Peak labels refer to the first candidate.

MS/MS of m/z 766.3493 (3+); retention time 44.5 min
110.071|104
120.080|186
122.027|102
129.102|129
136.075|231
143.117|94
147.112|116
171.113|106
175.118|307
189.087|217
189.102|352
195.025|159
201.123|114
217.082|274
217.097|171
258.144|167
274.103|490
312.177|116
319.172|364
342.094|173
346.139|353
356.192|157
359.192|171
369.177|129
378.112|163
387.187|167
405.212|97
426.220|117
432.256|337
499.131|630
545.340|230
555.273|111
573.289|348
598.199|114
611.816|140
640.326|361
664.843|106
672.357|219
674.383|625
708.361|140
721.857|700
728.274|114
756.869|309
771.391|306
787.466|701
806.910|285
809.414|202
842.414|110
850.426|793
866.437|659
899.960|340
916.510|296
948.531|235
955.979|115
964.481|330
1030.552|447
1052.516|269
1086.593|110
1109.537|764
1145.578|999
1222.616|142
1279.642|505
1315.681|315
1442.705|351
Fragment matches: {"175.118": "y1", "312.177": "y2", "426.220": "y3", "573.289": "y4", "672.357": "y5", "809.414": "y6", "405.212": "y6^2+", "866.437": "y7", "1052.516": "y8", "1109.537": "y9", "555.273": "y9^2+", "1222.616": "y10", "611.816": "y10^2+", "1279.642": "y11", "640.326": "y11^2+", "1442.705": "y12", "721.857": "y12^2+", "771.391": "y13^2+", "806.910": "y14^2+", "850.426": "y15^2+", "899.960": "y16^2+", "964.481": "y17^2+", "499.131": "b3", "598.199": "b4", "195.025": "a1", "342.094": "a2", "143.117": "AV-CO internal", "171.113": "AV internal", "258.144": "VSA internal", "387.187": "EVSA internal", "110.071": "imm. H", "120.080": "imm. F", "136.075": "imm. Y"}
Peptide candidates:
1) C(+119.00)FEVSAVYGLGWGHVFNHR	fairly confident
Mods: cysteinylation on C1 | Elemental formula: C104H145N29O27S2 | Error: -2.0 ppm | Matched intensity: 53% | Backbone bonds with an ion: 17 of 18 | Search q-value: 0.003 | Neutral mass: 2296.026 Da

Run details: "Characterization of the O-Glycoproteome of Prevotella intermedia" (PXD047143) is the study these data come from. The sample derives from Prevotella intermedia ATCC 25611 = DSM 20706. The sample: strain: ATCC 25611. The peptides come from proteins digested with trypsin. The instrument was Orbitrap Fusion Lumos.